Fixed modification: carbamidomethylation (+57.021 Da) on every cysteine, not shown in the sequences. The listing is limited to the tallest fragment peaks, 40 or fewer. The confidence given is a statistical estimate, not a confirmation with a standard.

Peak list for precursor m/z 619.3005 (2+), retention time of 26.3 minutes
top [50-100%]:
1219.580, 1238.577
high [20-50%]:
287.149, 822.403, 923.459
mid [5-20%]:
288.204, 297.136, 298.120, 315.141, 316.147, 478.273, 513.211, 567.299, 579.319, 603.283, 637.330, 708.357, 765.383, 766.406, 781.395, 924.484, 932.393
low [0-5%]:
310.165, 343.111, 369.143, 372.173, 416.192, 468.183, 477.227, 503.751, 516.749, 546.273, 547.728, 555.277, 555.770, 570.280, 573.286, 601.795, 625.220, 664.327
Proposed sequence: QWTGGAAYDLR - very high
Calculated monoisotopic mass: 1236.5887 Da
Precursor error: -1.8 ppm
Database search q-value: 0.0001
Protein match: TonB-dependent receptor (CCNA_00700, A0A0H3C632)
Protein's organism: Caulobacter vibrioides
Observed mass: 1236.586 Da
Marked peaks: 287.149 is a2; 288.204 is y2; 297.136 is b2-18; 298.120 is b2-17; 310.165 is y5-18^2+; 315.141 is b2; 416.192 is b3; 513.211 is b5-17; 546.273 is y10-18^2+; 555.277 is y10^2+; 637.330 is y5; 708.357 is y6; 765.383 is y7; 822.403 is y8; 923.459 is y9; 932.393 is b9-18

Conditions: The sample was sourced from Caulobacter vibrioides NA1000. The digestion used trypsin. Instrument for these spectra: timsTOF Pro.